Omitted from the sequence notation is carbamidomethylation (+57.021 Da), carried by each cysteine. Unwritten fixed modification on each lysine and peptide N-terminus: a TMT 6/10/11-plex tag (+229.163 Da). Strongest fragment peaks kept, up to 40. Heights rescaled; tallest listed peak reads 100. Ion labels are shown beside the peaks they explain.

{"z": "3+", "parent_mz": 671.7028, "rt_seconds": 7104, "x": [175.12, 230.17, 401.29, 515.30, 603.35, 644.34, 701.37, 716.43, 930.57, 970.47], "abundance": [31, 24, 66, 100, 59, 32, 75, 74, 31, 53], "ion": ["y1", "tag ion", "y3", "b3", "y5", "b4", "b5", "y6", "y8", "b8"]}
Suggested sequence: GIDEGPDGLTLISDIIR 0.99
Modifications: only the fixed ones | Chemical formula: C85[13C]4H150N21[15N]O30 | Error: -6.3 ppm | From protein: Glycerol-3-phosphate dehydrogenase [NAD(+)] (gpd1c, Q7T3H5) | Residues: 121-137 | Measured neutral mass: 2012.087 Da | Residues the ladder does not order: G1-D3, P6-G8, T10-L11, S13-D14

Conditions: The sample was obtained from Danio rerio. The sample: material: liver; time: 21 days exposure. The digest was prepared with trypsin. Spectra were acquired on Q Exactive.